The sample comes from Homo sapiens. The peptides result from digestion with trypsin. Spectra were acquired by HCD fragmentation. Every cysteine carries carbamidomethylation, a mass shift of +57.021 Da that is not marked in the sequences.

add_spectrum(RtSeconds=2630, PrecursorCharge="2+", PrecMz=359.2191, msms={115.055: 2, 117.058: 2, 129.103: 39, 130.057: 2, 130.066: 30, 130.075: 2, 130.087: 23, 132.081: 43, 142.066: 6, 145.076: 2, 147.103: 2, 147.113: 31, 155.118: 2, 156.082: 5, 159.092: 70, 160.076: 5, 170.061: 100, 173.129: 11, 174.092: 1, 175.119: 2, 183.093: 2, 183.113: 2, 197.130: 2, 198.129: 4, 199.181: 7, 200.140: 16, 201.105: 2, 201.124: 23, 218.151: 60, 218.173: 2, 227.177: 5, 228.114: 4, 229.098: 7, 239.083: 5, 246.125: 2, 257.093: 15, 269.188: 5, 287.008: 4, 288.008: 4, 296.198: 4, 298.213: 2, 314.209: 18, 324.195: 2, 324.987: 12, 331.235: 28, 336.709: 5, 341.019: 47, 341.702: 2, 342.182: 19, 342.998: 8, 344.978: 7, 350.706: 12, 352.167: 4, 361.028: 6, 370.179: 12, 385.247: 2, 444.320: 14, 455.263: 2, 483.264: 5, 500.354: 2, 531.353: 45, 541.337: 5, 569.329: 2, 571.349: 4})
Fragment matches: [(147.113, "y1"), (218.151, "y2"), (331.235, "y3"), (444.320, "y4"), (531.353, "y5"), (129.103, "y1-18"), (130.087, "y1-17"), (200.140, "y2-18"), (201.124, "y2-17"), (314.209, "y3-17"), (246.125, "a2"), (350.706, "prec-17^2"), (298.213, "internal-LIA"), (385.247, "internal-SLIA"), (159.092, "immonium W")]
Proposed peptide: WSLIAK (probable) or WSLLAK (unlikely)
Leucine and isoleucine cannot be told apart here.
PTMs: none | Mass error: +2.1 ppm | Bonds covered: 5 of 5 | Measured neutral mass: 716.424 Da | Residues the ladder does not order: none